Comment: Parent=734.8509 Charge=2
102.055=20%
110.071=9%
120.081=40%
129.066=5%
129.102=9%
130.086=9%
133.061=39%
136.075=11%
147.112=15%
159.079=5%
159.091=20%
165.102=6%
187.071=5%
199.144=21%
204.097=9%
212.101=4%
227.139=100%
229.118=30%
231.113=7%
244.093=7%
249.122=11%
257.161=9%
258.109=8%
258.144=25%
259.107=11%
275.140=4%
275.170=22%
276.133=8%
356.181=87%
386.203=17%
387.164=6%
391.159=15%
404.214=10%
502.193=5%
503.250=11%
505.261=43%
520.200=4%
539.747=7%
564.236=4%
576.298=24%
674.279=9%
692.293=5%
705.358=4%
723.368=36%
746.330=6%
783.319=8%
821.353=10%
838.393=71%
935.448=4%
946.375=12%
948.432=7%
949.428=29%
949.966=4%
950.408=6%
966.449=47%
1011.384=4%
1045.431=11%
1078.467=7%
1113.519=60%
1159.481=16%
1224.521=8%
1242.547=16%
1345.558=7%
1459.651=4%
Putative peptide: [Formyl]-VVEFQDFATEQK (90%)
Modified residues: formylation on the N-terminus
Theoretical neutral mass: 1467.6882 Da
Precursor error: -0.6 ppm
Matched intensity: 73%
Bonds covered: 10 of 11
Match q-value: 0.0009
Protein: Large ribosomal subunit protein uL3 (rplC, A5FMY1)
Protein's organism: Flavobacterium johnsoniae
Order not shown by the fragments: V1-V2
Fragment assignments: {"Imm-E": 102.055, "Imm-F": 120.081, "y1-H2O": 129.102, "y1-NH3": 130.086, "y1": 147.112, "a2": 199.144, "b2": 227.139, "int VE": 229.118, "int QD": 244.093, "y2-H2O": 257.161, "int EQ": 258.109, "y2-NH3": 258.144, "y2": 275.170, "int FQ": 276.133, "b3": 356.181, "y3-H2O": 386.203, "int FQD": 391.159, "y3": 404.214, "b4": 503.250, "y4": 505.261, "int EFQD": 520.200, "y5": 576.298, "y6-H2O": 705.358, "y6": 723.368, "b6": 746.330, "y7": 838.393, "y8-H2O": 948.432, "y8-NH3": 949.428, "y8": 966.449, "y9": 1113.519}

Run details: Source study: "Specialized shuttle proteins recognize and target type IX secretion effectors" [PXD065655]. Material from Flavobacterium johnsoniae was analysed. The sample: strain: CJ1827 (streptomycin-resistant derivative of ATCC 17061); material: cell lysate; medium: Casitone Yeast Extract (CYE); extract: anti-GFP co-immunoprecipitation after DSSO cross-linking. Enzyme: trypsin. The instrument was Q Exactive Plus. The software merged each recognised isotope cluster into one peak at charge 1.